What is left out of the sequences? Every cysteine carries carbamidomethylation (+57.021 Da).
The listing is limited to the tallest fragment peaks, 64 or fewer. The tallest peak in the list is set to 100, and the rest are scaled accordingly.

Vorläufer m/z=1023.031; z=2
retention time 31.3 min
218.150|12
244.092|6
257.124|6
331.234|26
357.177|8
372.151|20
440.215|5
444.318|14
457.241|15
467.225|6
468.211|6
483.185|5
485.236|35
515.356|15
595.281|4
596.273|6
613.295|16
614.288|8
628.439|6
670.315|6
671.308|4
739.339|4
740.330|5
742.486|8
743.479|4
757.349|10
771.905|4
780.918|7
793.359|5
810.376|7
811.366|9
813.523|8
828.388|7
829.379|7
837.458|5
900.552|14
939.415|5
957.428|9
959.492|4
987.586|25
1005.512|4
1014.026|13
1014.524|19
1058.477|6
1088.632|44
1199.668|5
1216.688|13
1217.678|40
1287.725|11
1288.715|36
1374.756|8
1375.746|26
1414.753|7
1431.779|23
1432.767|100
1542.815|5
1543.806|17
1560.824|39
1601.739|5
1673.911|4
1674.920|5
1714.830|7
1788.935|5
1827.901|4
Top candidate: GAQDLQGSAQ[Deamidated]TSSANLAIIAK
How sure: high, 99%
PTMs: deamidation on Q10
Formula: C85H145N25O33
Theoretical neutral mass: 2044.0437 Da
Bond coverage: 17 of 20
Observed mass: 2044.047 Da
Residues whose order the peaks leave open: G1-Q3, A20-K21
Ion assignments: y2 at 218.15; internal QD at 244.09; b3 at 257.12; y3 at 331.23; internal QDL at 357.18; b4 at 372.15; y4 at 444.32; a5 at 457.24; b5-H2O at 467.23; b5-NH3 at 468.21; b5 at 485.24; y5 at 515.36; b6-H2O at 595.28; b6-NH3 at 596.27; b6 at 613.30; y6 at 628.44; b7 at 670.32; b8-H2O at 739.34; y7 at 742.49; b8 at 757.35; y16-H2O++ at 771.91; y16++ at 780.92; b9-H2O at 810.38; b9-NH3 at 811.37; y8 at 813.52; b9 at 828.39; y17++ at 837.46; y9 at 900.55; b10-H2O at 939.42; b10 at 957.43; y10 at 987.59; prec-H2O++ at 1014.03; prec-NH3++ at 1014.52; b11 at 1058.48; y11 at 1088.63; y12-H2O at 1199.67; y12 at 1217.68; y13 at 1288.72; y14 at 1375.75; y15-H2O at 1414.75; y15 at 1432.77; y16-H2O at 1542.82; y16-NH3 at 1543.81; y16 at 1560.82; b17 at 1601.74; y17 at 1673.91; y17 13C at 1674.92; b18 at 1714.83; y18 at 1788.94; b19 at 1827.90

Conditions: Organism: Ferrimicrobium acidiphilum DSM 19497. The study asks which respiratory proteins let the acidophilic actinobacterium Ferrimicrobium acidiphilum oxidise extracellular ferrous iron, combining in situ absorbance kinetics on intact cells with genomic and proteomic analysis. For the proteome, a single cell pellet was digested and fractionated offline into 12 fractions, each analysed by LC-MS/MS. Sample conditions: strain: DSM 19497; material: cells. Proteins were subjected to digestion with trypsin. Acquired on Orbitrap Fusion with HCD.